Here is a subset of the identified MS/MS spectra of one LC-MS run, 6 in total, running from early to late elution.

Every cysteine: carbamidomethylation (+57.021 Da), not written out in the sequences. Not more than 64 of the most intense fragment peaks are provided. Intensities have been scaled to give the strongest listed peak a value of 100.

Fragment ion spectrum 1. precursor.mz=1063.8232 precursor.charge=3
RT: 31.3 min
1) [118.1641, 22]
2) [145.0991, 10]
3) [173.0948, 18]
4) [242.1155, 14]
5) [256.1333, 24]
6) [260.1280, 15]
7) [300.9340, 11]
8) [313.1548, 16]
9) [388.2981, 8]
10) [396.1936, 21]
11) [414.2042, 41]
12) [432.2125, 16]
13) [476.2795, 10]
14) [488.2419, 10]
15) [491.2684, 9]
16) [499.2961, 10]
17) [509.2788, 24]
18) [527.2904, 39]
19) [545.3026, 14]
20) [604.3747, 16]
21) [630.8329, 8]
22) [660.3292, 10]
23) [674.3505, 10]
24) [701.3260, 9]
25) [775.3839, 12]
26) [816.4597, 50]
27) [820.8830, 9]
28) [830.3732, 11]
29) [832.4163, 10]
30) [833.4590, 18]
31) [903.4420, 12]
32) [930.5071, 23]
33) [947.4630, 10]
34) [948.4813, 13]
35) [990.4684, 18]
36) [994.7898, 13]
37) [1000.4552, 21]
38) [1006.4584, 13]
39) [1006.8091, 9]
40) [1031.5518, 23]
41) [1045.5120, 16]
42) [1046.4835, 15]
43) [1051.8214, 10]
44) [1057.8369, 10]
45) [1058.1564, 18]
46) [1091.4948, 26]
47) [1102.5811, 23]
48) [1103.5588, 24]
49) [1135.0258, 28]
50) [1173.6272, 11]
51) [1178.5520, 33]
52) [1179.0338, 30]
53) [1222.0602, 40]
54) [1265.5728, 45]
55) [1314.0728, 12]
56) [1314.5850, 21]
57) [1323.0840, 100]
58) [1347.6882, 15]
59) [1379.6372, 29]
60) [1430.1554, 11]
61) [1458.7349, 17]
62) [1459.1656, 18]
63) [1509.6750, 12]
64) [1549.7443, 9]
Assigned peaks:
388.2981 y3 +KIK
604.3747 y5 +SE
816.4597 y7 +PD
930.5071 y8 +N
1031.5518 y9 +T
1102.5811 y10 +A
1173.6272 y11 +A
630.8329 y12 2+ +S
1347.6882 y13 +S
674.3505 y13 2+
1549.7443 y15 +SD
775.3839 y15 2+
832.4163 y16 2+ +N
903.4420 y18 2+ +AA
990.4684 y20 2+ +SS
1091.4948 y22 2+ +SD
1135.0258 y23 2+ +S
1178.5520 y24 2+ +S
1222.0602 y25 2+ +S
1265.5728 y26 2+ +S
1323.0840 y27 2+ +D
1379.6372 y28 2+ +I
1430.1554 y29 2+ +T
1006.4584 y31 3+ +TG
173.0948 b2 +AT
432.2125 b5 +TGT
545.3026 b6 +I
660.3292 b7 +D
1314.0728 y27-H2O 2+
1314.5850 y27-NH3 2+
256.1333 b3-H2O
313.1548 b4-H2O
414.2042 b5-H2O
527.2904 b6-H2O
145.0991 a2
1057.8369 prec-H2O 3+
1058.1564 prec-NH3 3+
242.1155 int TTG-H2O
260.1280 int TTG
Top hit: ATTGTIDSSSSSDSSAANSDSSAATNPDSEKIK
P(correct): 99%
Mass error: +12.6 ppm
Bond coverage: 22 of 32
Protein: Lipoprotein (CKN69_07230, A0A7Z8CYJ7)
Location: 252-284
Precursor neutral mass: 3188.448 Da

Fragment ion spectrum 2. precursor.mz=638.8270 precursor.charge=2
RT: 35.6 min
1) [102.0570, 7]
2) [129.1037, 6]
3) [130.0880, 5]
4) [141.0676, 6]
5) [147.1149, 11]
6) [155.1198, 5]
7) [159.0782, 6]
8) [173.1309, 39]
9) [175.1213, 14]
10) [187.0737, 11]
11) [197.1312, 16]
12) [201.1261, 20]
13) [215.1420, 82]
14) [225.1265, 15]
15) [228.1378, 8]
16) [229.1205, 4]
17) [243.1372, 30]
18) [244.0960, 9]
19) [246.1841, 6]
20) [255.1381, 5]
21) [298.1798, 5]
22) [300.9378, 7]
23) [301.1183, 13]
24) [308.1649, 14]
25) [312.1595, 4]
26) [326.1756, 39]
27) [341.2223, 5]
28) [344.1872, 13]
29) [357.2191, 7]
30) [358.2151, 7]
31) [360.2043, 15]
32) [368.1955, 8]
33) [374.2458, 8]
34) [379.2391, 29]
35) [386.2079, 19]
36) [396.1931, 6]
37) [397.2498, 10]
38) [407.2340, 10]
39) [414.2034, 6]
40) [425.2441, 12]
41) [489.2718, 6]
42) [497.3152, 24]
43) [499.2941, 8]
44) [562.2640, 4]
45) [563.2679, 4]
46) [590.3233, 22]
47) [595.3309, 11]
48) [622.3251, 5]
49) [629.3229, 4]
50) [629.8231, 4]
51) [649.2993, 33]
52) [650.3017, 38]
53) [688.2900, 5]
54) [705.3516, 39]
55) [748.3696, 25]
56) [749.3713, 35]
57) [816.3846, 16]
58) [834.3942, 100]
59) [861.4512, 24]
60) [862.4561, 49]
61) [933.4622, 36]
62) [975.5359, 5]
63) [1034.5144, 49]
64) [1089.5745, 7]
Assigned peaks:
147.1149 y1 +K
246.1841 y2 +V
374.2458 y3 +Q
489.2718 y4 +D
590.3233 y5 +T
705.3516 y6 +D
834.3942 y7 +E
933.4622 y8 +V
1034.5144 y9 +T
243.1372 b2 +EL
344.1872 b3 +T
129.1037 y1-H2O
130.0880 y1-NH3
357.2191 y3-NH3
816.3846 y7-H2O
225.1265 b2-H2O
326.1756 b3-H2O
425.2441 b4-H2O
102.0570 a1
215.1420 a2
629.8231 prec-H2O 2+
173.1309 int TV-CO
201.1261 int TV
228.1378 int QV
229.1205 int VE
Top hit: ELTVEDTDQVK
P(correct): 99%
Mass error: +15.7 ppm
Bond coverage: 9 of 10
Protein: Septation ring formation regulator EzrA (ezrA, A0AAW8RAJ8)
Location: 224-234
Precursor neutral mass: 1275.639 Da
Likely interfering peptide: GEGGILVSSDGQR, charge 2, m/z 637.83; its peaks: y1 175.1213, b2 187.0737, b3 244.0960, b4 301.1183, y3 360.2043, b5 414.2034, y5 562.2640, y6 649.2993, y7 748.3696, y8 861.4512

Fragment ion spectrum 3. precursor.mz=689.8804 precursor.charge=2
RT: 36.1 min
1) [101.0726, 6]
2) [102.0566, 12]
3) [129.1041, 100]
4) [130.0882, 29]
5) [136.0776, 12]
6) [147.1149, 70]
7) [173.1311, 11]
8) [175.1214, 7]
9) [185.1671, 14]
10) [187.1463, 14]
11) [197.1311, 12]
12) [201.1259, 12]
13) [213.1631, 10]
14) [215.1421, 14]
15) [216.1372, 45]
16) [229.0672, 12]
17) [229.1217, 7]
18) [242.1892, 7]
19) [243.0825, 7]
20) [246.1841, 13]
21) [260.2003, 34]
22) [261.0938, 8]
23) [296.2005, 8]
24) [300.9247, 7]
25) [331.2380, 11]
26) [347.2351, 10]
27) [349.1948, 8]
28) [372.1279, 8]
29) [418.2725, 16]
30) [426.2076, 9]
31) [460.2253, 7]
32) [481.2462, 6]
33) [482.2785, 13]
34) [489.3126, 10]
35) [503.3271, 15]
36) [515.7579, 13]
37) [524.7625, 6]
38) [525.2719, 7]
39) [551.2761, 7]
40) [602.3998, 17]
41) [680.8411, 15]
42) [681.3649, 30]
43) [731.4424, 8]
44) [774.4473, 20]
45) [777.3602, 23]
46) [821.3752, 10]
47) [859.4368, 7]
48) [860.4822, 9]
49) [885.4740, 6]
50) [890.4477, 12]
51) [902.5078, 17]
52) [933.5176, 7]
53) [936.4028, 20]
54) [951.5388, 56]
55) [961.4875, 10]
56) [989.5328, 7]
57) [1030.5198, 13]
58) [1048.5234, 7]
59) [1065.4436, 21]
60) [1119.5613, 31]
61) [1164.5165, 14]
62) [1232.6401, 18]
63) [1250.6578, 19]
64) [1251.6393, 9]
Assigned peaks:
147.1149 y1 +K
260.2003 y2 +L
331.2380 y3 +A
418.2725 y4 +S
489.3126 y5 +A
602.3998 y6 +I
774.4473 y8 +GD
902.5078 y9 +Q
1250.6578 y12 +GYQ
349.1948 b3 +KGY
777.3602 b7
890.4477 b8 +I
961.4875 b9 +A
481.2462 b9 2+
1048.5234 b10 +S
524.7625 b10 2+
1119.5613 b11 +A
1232.6401 b12 +L
129.1041 y1-H2O
130.0882 y1-NH3
242.1892 y2-H2O
885.4740 y9-NH3
460.2253 b4-NH3
1030.5198 b10-H2O
515.7579 b10-H2O 2+
551.2761 b11-H2O 2+
681.3649 prec-NH3 2+
201.1259 int DI-CO
229.1217 int DI
101.0726 immonium Q
136.0776 immonium Y
Top hit: KGYQQGDIASALK
P(correct): 99%
Mass error: +15.2 ppm
Bond coverage: 10 of 12
Precursor neutral mass: 1377.746 Da

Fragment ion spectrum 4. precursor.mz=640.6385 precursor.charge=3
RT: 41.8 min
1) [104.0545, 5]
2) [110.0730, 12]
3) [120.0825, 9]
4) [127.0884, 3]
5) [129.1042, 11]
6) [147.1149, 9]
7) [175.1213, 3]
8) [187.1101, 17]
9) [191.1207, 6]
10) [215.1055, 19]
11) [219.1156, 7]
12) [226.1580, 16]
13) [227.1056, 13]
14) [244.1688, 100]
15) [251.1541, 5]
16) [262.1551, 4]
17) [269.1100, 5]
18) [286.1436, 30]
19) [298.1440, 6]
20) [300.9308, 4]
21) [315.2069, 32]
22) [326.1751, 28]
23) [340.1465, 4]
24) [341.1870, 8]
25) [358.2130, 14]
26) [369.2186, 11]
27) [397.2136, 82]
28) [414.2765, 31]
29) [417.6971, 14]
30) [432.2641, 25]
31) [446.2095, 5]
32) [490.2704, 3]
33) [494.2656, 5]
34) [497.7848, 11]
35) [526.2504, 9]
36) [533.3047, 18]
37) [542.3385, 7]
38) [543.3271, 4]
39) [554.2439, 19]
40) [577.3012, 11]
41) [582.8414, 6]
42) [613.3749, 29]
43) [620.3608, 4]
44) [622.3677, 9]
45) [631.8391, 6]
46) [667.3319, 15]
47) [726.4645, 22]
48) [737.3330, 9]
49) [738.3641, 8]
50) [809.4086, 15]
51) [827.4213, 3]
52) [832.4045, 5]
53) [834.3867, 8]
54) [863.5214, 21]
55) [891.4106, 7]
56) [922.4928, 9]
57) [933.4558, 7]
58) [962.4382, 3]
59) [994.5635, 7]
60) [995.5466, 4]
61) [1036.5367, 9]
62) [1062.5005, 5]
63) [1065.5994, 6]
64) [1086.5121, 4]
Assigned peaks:
175.1213 y1 +R
262.1551 y2 +S
490.2704 y4 +VE
577.3012 y5 +S
737.3330 y6 +C
834.3867 y7 +P
417.6971 y7 2+
891.4106 y8 +G
446.2095 y8 2+
962.4382 y9 +A
286.1436 b3 +IGD
827.4213 b8
1086.5121 b11 +MAG
809.4086 b8-H2O
104.0545 immonium M
110.0730 immonium H
120.0825 immonium F
Top hit: IGDGHFVTMAGPCSVESR
P(correct): 99%
Mass error: +14.1 ppm
Bond coverage: 10 of 17
Protein: 3-deoxy-7-phosphoheptulonate synthase (aroF, A0AAW8R6B0)
Location: 90-107
Precursor neutral mass: 1918.894 Da
Likely interfering peptide: DVAMHIAAINPK, charge 2, m/z 640.35; its peaks: y1 147.1149, b2 215.1055, y2 244.1688, y3 358.2130, y5 542.3385, b5 554.2439, y6 613.3749, b6 667.3319, y7 726.4645, y8 863.5214, b9 922.4928, y9 994.5635, b10 1036.5367, y10 1065.5994

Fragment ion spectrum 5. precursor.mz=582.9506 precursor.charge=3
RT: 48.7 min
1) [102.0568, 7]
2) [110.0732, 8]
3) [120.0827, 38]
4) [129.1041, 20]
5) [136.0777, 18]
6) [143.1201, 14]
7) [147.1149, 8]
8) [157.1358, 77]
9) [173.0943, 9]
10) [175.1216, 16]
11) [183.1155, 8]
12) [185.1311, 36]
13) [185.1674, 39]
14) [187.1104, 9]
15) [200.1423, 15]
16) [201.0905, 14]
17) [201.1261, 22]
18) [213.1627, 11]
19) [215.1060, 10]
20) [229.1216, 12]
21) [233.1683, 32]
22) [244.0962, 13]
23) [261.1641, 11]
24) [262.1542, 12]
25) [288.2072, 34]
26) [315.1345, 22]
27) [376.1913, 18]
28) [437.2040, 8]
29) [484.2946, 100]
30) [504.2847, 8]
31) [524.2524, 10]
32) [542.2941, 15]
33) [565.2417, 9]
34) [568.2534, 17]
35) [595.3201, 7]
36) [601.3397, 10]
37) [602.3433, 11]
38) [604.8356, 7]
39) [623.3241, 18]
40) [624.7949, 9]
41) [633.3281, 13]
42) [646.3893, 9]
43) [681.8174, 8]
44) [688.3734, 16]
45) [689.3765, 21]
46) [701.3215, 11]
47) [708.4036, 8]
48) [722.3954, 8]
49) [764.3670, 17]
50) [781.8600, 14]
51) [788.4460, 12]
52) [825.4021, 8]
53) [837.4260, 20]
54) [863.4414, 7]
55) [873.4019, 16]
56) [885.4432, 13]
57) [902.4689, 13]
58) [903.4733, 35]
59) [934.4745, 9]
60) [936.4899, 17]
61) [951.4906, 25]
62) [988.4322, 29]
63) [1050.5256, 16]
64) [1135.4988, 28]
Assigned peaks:
175.1216 y1 +R
542.2941 y4 +HMV
873.4019 y7 +SED
437.2040 y7 2+
988.4322 y8 +D
1135.4988 y9 +F
568.2534 y9 2+
624.7949 y10 2+ +L
681.8174 y11 2+ +N
781.8600 y13 2+ +AE
185.1311 b2 +AL
595.3201 b6-NH3
157.1358 a2
315.1345 int AEN
102.0568 immonium E
110.0732 immonium H
120.0827 immonium F
Top hit: ALAENLFDSEDHMVR
P(correct): 99%
Mass error: +14.7 ppm
Bond coverage: 8 of 14
Protein: Chaperone protein ClpB (clpB, A0A5F0MCG8)
Location: 623-637
Precursor neutral mass: 1745.830 Da
Likely interfering peptide: IFDVSPTDIR, charge 2, m/z 581.82; its peaks: b2 261.1641, y2 288.2072, b3 376.1913, y4 504.2847, y5 601.3397, y6 688.3734, y8 902.4689

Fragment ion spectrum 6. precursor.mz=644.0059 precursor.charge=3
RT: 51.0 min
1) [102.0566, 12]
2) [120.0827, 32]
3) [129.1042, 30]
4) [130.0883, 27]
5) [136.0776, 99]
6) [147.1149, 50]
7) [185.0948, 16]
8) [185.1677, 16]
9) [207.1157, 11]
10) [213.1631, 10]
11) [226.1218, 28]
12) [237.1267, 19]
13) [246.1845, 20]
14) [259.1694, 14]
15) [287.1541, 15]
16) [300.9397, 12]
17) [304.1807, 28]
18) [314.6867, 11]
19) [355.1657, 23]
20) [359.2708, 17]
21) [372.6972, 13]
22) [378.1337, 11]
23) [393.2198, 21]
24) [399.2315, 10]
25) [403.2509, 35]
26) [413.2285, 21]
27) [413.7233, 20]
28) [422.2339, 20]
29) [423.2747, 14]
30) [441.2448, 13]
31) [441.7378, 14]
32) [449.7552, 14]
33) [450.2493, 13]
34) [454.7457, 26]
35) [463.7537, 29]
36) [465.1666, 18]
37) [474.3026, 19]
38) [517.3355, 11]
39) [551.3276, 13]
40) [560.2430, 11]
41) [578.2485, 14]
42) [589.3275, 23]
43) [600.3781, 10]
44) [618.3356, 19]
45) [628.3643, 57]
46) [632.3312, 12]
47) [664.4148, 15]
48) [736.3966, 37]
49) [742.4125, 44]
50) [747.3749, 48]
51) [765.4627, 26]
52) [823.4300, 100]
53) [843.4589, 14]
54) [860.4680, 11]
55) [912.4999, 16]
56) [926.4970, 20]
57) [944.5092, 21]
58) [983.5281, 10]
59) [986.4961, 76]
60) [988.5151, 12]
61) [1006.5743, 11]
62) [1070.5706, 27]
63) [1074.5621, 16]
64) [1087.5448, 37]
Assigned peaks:
147.1149 y1 +K
246.1845 y2 +V
359.2708 y3 +L
474.3026 y4 +D
589.3275 y5 +D
736.3966 y6 +F
823.4300 y7 +S
986.4961 y8 +Y
1087.5448 y9 +T
304.1807 b2 +FR
403.2509 b3 +V
628.3643 b5 +PQ
314.6867 b5 2+
742.4125 b6 +N
843.4589 b7 +T
422.2339 b7 2+
944.5092 b8 +T
129.1042 y1-H2O
130.0883 y1-NH3
287.1541 b2-NH3
413.2285 b7-H2O 2+
413.7233 b7-NH3 2+
926.4970 b8-H2O
463.7537 b8-H2O 2+
185.1677 int LV-CO
213.1631 int LV
226.1218 int PQ
378.1337 int FDD
465.1666 int SFDD
120.0827 immonium F
136.0776 immonium Y
Top hit: FRVPQNTTYSFDDLVK
P(correct): 99%
Mass error: +16.9 ppm
Bond coverage: 13 of 15
Protein: Glutamate--tRNA ligase (gltX, A0AAW8RAL4)
Location: 157-172
Precursor neutral mass: 1928.996 Da

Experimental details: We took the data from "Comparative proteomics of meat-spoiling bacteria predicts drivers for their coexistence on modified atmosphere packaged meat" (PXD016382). Sample conditions: material: bacterial cells; medium: meat simulation medium; time: exponential growth phase. Protease used: trypsin. The peptide ions were fragmented by HCD; the mass spectrometer was Q Exactive HF-X.